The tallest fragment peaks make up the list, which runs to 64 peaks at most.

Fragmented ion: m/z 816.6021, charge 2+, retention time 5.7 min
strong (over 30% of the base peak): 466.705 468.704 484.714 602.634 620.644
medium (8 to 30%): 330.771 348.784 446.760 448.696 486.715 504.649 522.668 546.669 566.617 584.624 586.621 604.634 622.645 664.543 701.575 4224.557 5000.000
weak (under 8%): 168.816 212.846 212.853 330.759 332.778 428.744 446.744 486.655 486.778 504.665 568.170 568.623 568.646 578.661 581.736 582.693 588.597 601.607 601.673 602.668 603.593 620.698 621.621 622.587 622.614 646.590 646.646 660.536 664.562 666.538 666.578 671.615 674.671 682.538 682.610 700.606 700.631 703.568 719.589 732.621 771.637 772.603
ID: unknown

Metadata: The sample material stems from Caulobacter vibrioides NA1000. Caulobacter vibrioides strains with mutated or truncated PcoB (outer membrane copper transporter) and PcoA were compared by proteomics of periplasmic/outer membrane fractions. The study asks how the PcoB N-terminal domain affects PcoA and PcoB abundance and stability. Conditions of this sample: strain: NA1000; medium: PYE. Proteins were proteolysed with trypsin. Spectra were acquired on timsTOF Pro.